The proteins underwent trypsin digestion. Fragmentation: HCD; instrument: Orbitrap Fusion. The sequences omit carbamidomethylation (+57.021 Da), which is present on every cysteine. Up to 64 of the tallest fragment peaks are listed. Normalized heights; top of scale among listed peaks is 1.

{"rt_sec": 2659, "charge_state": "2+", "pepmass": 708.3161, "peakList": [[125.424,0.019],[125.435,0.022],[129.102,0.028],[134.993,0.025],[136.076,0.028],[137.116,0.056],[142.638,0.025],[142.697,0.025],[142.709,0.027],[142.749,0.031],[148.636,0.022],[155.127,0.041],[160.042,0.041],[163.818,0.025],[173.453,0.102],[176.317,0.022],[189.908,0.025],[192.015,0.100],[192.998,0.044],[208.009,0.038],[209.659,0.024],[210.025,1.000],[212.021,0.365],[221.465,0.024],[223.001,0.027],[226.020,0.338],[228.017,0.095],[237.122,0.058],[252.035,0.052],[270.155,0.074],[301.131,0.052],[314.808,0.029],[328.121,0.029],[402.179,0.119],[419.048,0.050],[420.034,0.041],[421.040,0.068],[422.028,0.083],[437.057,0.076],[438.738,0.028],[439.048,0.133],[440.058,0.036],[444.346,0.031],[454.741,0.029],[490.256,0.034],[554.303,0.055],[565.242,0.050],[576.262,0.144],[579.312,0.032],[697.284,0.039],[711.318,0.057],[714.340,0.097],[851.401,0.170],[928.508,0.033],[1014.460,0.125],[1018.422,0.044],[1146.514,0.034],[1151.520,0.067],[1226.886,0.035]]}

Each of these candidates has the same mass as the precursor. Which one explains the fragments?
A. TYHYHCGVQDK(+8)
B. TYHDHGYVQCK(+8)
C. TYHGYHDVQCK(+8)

A, sequence TYHYHCGVQDK(+8). Matches (b and y ions) = 11 for A, 5 for B and 5 for C.

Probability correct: 0.99
Explained peaks: [(155.127, "y1+"), (270.155, "y2+"), (554.303, "y5+"), (714.340, "y6+"), (851.401, "y7+"), (1014.460, "y8+"), (1151.520, "y9+"), (576.262, "y9++"), (402.179, "b3+"), (565.242, "b4+"), (1018.422, "b8+"), (137.116, "y1-H2O+"), (237.122, "a2+"), (136.076, "imm Y")]